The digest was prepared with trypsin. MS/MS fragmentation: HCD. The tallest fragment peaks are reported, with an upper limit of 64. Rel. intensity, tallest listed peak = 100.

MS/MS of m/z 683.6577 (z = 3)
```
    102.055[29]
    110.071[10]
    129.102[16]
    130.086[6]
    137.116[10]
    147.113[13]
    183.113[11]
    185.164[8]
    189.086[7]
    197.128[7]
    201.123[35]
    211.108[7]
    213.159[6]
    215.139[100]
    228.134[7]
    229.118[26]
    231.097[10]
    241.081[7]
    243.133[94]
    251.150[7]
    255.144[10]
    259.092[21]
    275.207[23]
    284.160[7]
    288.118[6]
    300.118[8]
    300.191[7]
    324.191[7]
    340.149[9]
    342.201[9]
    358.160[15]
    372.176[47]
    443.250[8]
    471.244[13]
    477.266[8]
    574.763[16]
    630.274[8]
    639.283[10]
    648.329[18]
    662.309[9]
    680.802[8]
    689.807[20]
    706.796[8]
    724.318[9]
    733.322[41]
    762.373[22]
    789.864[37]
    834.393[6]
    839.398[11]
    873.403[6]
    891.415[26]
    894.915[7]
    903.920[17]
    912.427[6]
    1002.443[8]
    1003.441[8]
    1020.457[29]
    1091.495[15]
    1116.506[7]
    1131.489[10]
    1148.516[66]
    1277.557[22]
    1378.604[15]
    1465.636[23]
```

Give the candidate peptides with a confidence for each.
LEEVLSTEGAEENGNSDKK
Reliability: very high, 99%
Lower-ranked matches: n/a

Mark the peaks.
102.055: imm. E, 129.102: y1-H2O, 130.086: y1-NH3, 147.113: y1, 183.113: int. LS-H2O, 185.164: int. VL-CO, 189.086: int. ST, 201.123: int. LS, 211.108: int. EV-H2O, 213.159: int. VL, 215.139: a2, 229.118: int. EV, 231.097: int. TE, 241.081: int. EE-H2O, 243.133: b2, 259.092: int. EE, 275.207: y2, 288.118: int. TEG, 300.191: int. VLS, 324.191: int. EVL-H2O, 340.149: int. EEV-H2O, 342.201: int. EVL, 358.160: int. EEV, 372.176: b3, 443.250: a4, 471.244: b4, 477.266: y4, 574.763: y11^2+, 630.274: y12-H2O^2+, 639.283: y12^2+, 648.329: y6, 680.802: y13-H2O^2+, 689.807: y13^2+, 724.318: y14-H2O^2+, 733.322: y14^2+, 762.373: y7, 789.864: y15^2+, 839.398: y16^2+, 873.403: y8-H2O, 891.415: y8, 894.915: y17-H2O^2+, 903.920: y17^2+, 1002.443: y9-H2O, 1003.441: y9-H2O iso1, 1020.457: y9, 1091.495: y10, 1131.489: y11-NH3, 1148.516: y11, 1277.557: y12, 1378.604: y13, 1465.636: y14

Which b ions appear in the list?
b2, b3 and b4.

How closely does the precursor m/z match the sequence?
Theoretical m/z = 683.6588, thus error = -1.6 ppm.

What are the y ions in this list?
y1, y2, y4, y6, y7, y8, y9, y10, y11, y12, y13, y14, y15, y16 and y17.

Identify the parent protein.
Protein phosphatase 1G (PPM1G, O15355), residues 522 to 540.